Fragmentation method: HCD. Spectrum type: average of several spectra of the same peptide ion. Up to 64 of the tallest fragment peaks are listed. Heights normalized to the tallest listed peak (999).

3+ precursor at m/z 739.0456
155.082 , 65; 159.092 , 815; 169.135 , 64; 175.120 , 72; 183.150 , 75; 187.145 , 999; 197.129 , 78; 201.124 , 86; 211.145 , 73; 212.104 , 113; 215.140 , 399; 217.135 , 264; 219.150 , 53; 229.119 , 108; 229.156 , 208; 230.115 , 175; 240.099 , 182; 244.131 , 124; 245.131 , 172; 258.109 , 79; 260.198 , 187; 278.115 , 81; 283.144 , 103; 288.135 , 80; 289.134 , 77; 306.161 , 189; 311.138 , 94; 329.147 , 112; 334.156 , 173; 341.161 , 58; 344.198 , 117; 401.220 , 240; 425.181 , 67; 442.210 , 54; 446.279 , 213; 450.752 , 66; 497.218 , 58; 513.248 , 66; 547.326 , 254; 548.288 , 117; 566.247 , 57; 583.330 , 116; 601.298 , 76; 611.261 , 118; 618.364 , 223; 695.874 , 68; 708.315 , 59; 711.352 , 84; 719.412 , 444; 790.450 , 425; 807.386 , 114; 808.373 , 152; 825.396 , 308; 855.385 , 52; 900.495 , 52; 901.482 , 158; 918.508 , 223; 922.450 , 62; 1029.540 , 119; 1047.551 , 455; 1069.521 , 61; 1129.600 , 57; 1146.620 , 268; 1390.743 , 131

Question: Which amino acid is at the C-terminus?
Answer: Lysine, written K.

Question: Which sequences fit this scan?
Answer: TLWFYNPFVEQATATWLK
Confidence: 0.99

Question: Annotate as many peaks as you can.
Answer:
imm W	159.092
a2	187.145
b2-H2O	197.129
int. VE-CO	201.124
int. NP	212.104
b2	215.140
int. PF-CO	217.135
int. VE	229.119
int. EQ-CO	230.115
int. EQ-H2O	240.099
int. ATA	244.131
int. PF	245.131
int. EQ	258.109
y2	260.198
int. YN	278.115
int. FY-CO	283.144
int. TW	288.135
int. WF-CO	306.161
int. FY	311.138
int. EQA	329.147
int. WF	334.156
int. PFV	344.198
b3	401.220
int. FYN	425.181
y3	446.279
y8-H2O^2+	450.752
int. WFY	497.218
y4	547.326
b4	548.288
int. PFVEQ	601.298
int. WFYN	611.261
y5	618.364
y12^2+	695.874
b5	711.352
y6	719.412
y7	790.450
b6-H2O	807.386
b6-NH3	808.373
b6	825.396
y8-H2O	900.495
y8-NH3	901.482
y8	918.508
b7	922.450
y9-H2O	1029.540
y9	1047.551
b8	1069.521
y10-NH3	1129.600
y10	1146.620
y12	1390.743

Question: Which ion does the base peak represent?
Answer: m/z 187.145 = a2; the first 2 residues (TL), charge 1+, minus CO.